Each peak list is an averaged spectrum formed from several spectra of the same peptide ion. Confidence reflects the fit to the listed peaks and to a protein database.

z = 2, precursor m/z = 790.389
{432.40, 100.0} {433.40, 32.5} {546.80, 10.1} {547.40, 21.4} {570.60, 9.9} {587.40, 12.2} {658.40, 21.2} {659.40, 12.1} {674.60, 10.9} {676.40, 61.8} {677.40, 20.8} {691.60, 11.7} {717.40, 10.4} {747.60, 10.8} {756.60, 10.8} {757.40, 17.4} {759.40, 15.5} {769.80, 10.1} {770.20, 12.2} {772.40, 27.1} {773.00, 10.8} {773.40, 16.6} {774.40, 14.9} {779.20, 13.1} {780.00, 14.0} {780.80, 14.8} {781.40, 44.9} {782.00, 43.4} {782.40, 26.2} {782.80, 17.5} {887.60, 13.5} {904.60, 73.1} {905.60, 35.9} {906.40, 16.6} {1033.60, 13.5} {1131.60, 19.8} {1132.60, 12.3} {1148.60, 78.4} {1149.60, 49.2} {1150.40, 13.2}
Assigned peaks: 432.40 [y4] | 547.40 [y5] | 676.40 [y6] | 587.40 [b5] | 674.60 [b6] | 904.60 [b8] | 1033.60 [b9] | 1148.60 [b10] | 658.40 [y6-H2O] | 772.40 [b7-NH3] | 887.60 [b8-NH3] | 1131.60 [b10-NH3] | 781.40 [p-H2O++] | 433.40 [y4 isotope] | 677.40 [y6 isotope] | 905.60 [b8 isotope] | 1132.60 [b10-NH3 isotope] | 1149.60 [b10 isotope]
Interpretation: RIGIFSDDEDVTGR
How sure: probable, 90%
Alternatives: none close
PTMs: none
Monoisotopic mass: 1578.7638 Da
Residues whose order the peaks leave open: R1-F5, V11-R14

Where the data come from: The material is from Danio rerio. Fragmentation type: CID. Fragment m/z values are accurate only to about 0.5.